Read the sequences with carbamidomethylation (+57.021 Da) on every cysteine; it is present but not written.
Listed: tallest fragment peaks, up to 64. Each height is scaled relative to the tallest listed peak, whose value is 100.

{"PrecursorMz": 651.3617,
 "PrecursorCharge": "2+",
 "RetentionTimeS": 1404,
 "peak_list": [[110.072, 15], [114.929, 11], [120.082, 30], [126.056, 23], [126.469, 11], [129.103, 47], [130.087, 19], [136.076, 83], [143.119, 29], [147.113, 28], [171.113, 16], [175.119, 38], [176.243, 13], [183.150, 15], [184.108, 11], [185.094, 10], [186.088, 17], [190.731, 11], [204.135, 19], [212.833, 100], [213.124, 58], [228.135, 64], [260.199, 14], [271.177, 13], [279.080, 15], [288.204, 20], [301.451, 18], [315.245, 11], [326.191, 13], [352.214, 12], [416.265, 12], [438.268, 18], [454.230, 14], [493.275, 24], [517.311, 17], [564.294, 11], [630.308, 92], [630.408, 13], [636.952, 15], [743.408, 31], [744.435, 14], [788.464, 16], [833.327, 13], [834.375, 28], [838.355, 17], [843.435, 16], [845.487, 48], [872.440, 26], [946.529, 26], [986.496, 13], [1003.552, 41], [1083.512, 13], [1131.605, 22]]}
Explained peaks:
143.119 a2
171.113 b2
175.119 y1
186.088 GAG internal
228.135 b3
416.265 y4
493.275 y11-H2O^2
517.311 y5
788.464 y8
845.487 y9
946.529 y10
1003.552 y11
1131.605 y13
Candidate sequences:
1. VAGAGTGGTITGIAR [secure]
Mods: none; Molecular formula: C54H96N18O19; Bond coverage: 9 of 14; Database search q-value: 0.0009; Neutral mass: 1300.709 Da; Residues the ladder does not order: V1-A2, G8-I10, G12-A14

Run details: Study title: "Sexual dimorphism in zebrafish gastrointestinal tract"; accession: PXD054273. Species sampled: Danio rerio. Sample conditions: material: gastrointestinal tract. Protease used: trypsin. MS2 spectra: HCD, acquired on Q Exactive HF.